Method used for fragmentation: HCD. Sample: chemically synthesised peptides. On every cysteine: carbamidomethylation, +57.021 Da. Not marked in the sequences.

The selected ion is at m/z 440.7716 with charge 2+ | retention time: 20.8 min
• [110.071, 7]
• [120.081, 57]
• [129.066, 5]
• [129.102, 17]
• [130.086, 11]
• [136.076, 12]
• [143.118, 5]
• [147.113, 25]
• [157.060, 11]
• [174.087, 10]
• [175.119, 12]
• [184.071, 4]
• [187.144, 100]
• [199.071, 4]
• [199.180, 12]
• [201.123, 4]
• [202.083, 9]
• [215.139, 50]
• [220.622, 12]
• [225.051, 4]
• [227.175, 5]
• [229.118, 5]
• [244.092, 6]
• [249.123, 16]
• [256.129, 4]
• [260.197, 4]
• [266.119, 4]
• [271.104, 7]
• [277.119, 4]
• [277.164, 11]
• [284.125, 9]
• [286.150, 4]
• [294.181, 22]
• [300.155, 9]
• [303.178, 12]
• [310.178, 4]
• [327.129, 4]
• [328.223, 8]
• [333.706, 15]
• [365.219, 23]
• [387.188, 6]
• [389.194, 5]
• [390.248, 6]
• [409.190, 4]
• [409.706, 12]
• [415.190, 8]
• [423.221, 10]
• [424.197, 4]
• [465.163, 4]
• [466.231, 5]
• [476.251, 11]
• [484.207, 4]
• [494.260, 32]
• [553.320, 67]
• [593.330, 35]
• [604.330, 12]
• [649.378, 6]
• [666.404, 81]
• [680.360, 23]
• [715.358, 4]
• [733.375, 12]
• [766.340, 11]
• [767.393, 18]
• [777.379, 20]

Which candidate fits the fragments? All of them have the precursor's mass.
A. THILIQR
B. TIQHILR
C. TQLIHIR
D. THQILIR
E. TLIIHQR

E

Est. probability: 95%
Fragment assignments: 110.071 imm H; 175.119 y1; 187.144 a2; 215.139 b2; 277.164 y4²⁺; 286.150 y2-NH3; 303.178 y2; 328.223 b3; 333.706 y5²⁺; 390.248 y6²⁺; 553.320 y4; 649.378 y5-NH3; 666.404 y5
Probable second peptide in the scan: NSSVEAFK (2+, m/z 441.22): 147.113 y1; 202.083 b2; 294.181 y2; 365.219 y3; 494.260 y4; 593.330 y5; 680.360 y6; 767.393 y7